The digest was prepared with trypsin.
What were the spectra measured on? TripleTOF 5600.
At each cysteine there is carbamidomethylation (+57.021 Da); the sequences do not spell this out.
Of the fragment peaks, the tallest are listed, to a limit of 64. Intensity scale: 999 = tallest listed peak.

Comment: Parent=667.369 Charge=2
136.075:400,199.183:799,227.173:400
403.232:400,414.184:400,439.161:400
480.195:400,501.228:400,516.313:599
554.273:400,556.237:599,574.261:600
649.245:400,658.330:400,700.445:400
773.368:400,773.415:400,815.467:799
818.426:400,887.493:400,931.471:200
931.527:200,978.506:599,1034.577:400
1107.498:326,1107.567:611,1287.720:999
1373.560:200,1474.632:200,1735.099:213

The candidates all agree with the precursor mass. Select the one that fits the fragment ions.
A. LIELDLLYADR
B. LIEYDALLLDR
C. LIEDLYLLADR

Select B (LIEYDALLLDR). b and y ions matched in the spectrum: 3 for A, 9 for B and 3 for C.

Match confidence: firm
Interpreted peaks: 403.232: y3 | 516.313: y4 | 700.445: y6 | 815.467: y7 | 978.506: y8 | 1107.567: y9 | 227.173: b2 | 818.426: b7 | 931.527: b8 | 199.183: a2 | 136.075: immonium Y